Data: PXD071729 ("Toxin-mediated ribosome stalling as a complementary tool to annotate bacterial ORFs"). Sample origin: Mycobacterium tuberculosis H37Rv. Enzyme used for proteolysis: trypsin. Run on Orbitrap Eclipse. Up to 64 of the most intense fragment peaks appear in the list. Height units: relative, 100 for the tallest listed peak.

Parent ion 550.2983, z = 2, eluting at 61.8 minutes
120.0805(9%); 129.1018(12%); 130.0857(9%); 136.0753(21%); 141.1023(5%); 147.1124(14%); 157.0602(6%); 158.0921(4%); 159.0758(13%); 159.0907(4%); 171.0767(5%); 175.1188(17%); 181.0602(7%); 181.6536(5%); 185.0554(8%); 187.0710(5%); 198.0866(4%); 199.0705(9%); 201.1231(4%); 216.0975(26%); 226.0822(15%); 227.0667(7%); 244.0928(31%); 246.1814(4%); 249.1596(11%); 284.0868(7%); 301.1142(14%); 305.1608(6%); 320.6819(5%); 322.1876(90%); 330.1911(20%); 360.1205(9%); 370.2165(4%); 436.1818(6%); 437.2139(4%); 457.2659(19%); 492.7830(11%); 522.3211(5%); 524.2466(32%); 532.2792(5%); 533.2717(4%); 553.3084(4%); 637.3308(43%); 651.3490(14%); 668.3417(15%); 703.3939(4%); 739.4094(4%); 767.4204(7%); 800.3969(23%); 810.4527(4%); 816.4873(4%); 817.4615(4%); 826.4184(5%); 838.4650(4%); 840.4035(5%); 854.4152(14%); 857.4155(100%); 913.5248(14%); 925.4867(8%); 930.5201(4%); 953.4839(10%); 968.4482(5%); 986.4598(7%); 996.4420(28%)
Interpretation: DAPIRDWVK
Reliability: firm
Explained intensity: 20%
Cleavages seen: 7 of 8
Protein match: Isocitrate dehydrogenase [NADP] 2 (icd-2, O53611)
Species: Mycobacterium tuberculosis
Precursor neutral mass: 1098.582 Da
Residues the ladder does not order: P3-I4
Interpreted peaks: 457.27: y7^2; 668.34: b6; 147.11: y1; 913.52: y7; 854.42: b7; 159.08: a2; 129.10: y1-18; 492.78: y8^2; 953.48: b8; 130.09: y1-17; 925.49: a8; 826.42: a7; 187.07: b2; 246.18: y2; 703.39: y5; 159.09: immonium W; 553.31: b5
Another precursor seems to contribute: NEGYISDFR, 2+, precursor 550.75. Ions: 175.12: y1; 244.09: b2; 301.11: b3; 322.19: y2; 437.21: y3; 524.25: y4; 637.33: y5; 800.40: y6; 857.42: y7; 986.46: y8